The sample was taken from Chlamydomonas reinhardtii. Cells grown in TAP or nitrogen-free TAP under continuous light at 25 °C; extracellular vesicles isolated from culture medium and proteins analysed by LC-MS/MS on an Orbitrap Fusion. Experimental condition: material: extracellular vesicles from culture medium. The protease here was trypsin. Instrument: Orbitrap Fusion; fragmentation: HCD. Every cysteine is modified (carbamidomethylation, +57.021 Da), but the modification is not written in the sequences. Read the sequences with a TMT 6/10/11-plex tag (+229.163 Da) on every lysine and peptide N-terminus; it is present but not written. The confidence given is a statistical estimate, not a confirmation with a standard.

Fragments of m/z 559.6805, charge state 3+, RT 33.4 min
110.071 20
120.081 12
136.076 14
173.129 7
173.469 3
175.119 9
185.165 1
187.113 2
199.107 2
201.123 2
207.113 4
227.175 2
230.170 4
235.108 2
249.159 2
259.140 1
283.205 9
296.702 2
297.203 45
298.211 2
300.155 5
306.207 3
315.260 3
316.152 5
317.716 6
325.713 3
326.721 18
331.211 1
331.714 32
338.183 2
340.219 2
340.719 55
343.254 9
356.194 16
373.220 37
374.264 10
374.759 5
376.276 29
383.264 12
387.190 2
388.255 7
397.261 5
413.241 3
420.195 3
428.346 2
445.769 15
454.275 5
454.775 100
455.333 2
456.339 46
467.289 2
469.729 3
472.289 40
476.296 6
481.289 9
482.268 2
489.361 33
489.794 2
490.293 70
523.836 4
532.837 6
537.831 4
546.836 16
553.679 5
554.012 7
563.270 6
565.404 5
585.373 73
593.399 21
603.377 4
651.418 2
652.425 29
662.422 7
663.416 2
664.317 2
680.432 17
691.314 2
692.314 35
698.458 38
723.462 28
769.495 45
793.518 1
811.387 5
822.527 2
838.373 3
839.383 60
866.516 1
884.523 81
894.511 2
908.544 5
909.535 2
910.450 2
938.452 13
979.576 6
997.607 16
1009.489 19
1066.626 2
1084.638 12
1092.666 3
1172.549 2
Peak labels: 175.119 -> y1 | 373.220 -> y3 | 187.113 -> y3++ | 472.289 -> y4 | 585.373 -> y5 | 698.458 -> y6 | 769.495 -> y7 | 884.523 -> y8 | 997.607 -> y9 | 1084.638 -> y10 | 343.254 -> b1 | 456.339 -> b2 | 593.399 -> b3 | 297.203 -> b3++ | 680.432 -> b4 | 340.719 -> b4++ | 793.518 -> b5 | 397.261 -> b5++ | 908.544 -> b6 | 454.775 -> b6++ | 979.576 -> b7 | 490.293 -> b7++ | 1092.666 -> b8 | 546.836 -> b8++ | 603.377 -> b9++ | 259.140 -> y2-NH3 | 356.194 -> y3-NH3 | 454.275 -> y4-H2O | 866.516 -> y8-H2O | 1066.626 -> y10-H2O | 662.422 -> b4-H2O | 331.714 -> b4-H2O++ | 388.255 -> b5-H2O++ | 445.769 -> b6-H2O++ | 481.289 -> b7-H2O++ | 537.831 -> b8-H2O++ | 315.260 -> a1 | 428.346 -> a2 | 565.404 -> a3 | 553.679 -> p-H2O+++ | 173.129 -> internal-SI-CO | 199.107 -> internal-PT | 201.123 -> internal-SI | 227.175 -> internal-LL | 298.211 -> internal-ALL | 300.155 -> internal-IN(deam)A | 316.152 -> internal-SIN(deam) | 338.183 -> internal-LHS | 387.190 -> internal-SIN(deam)A | 413.241 -> internal-IN(deam)AL | 110.071 -> imm H | 230.170 -> cleaved tag | 554.012 -> p-H2O+++ iso1
Peptide call: ILHSIN(deam)ALLVPTR
Certainty: firm
Modifications: deamidation on N6 | Formula: C74[13C]4H134N19[15N]O20 | Calculated monoisotopic mass: 1676.0188 Da | Bond coverage: 11 of 12 | Organism: Chlamydomonas reinhardtii | Observed mass: 1676.020 Da | Residues whose order the peaks leave open: P11-T12